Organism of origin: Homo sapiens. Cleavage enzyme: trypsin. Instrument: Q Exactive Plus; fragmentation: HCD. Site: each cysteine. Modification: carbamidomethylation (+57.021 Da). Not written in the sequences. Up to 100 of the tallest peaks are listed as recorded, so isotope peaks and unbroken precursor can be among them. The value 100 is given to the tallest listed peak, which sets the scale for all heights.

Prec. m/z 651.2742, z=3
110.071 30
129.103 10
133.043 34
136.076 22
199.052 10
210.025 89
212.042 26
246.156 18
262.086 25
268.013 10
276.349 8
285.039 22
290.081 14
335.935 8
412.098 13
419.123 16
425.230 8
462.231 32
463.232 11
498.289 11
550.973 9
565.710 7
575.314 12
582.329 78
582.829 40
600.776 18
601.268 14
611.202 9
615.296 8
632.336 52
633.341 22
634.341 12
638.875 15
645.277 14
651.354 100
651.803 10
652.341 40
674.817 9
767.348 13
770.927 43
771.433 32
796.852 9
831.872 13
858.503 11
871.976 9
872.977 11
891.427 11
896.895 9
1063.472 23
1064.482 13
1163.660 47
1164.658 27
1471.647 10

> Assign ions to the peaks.
110.071 imm H, 133.043 a1, 246.156 y2, 262.086 a2, 290.081 b2, 419.123 b3, 462.231 y4, 463.232 y4 isotope, 575.314 y5, 600.776 y11^2, 611.202 b9^2, 632.336 y6, 633.341 y6 isotope, 634.341 y6 2nd isotope, 645.277 prec-H2O^3, 767.348 y13^2, 831.872 y14^2, 891.427 y8, 1063.472 y10, 1064.482 y10 isotope

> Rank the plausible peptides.
1) CEEWFHGDCVGISEAR | confident

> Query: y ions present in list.
y2, y4, y5, y6, y8, y10, y11, y13 and y14.

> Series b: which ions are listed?
b2, b3 and b9.

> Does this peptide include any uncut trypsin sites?
Missed sites: 0.

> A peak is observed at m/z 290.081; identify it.
At m/z 290.081 the ion is b2, which denotes the first 2 residues (CE), charge 1+.